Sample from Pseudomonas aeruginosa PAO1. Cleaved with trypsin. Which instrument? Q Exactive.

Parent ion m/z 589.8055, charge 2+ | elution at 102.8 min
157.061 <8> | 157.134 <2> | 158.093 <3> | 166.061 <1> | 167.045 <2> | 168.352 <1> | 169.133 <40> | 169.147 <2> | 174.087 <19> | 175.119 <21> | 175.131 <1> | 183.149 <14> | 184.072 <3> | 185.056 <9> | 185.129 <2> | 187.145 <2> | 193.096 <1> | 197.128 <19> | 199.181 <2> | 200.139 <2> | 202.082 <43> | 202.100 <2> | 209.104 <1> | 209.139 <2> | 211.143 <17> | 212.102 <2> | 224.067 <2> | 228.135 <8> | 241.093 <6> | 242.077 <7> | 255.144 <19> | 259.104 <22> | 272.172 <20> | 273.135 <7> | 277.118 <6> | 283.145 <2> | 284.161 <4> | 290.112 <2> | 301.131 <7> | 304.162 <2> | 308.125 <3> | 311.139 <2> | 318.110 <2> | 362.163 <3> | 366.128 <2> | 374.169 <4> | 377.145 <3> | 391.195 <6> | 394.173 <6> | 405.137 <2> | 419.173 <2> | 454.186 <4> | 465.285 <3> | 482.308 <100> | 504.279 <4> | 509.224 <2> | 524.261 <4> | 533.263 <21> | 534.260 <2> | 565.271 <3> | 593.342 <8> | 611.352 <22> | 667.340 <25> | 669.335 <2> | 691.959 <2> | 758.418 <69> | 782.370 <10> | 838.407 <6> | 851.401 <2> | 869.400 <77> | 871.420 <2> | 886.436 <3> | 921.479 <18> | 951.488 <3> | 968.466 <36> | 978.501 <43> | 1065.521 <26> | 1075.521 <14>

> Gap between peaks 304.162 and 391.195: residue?
With a residue mass of 87.032, serine (S) matches the gap of 87.033.

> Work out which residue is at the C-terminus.
Arginine (R).

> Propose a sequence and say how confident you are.
IPVSDYLSER - 99%

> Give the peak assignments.
158.093: y1-NH3
175.119: y1
183.149: a2
211.143: b2
284.161: int PVS
304.162: y2
366.128: int SDY
374.169: y3-NH3
391.195: y3
504.279: y4
524.261: y9-H2O^2
533.263: y9^2
667.340: y5
782.370: y6
869.400: y7
968.466: y8
1065.521: y9
Probable co-eluting peptide: NSGYFEPLPR [z=2] - b2 202.082, b3 259.104, y2 272.172, y4 482.308, y5 611.352, y6 758.418, y7 921.479, y8 978.501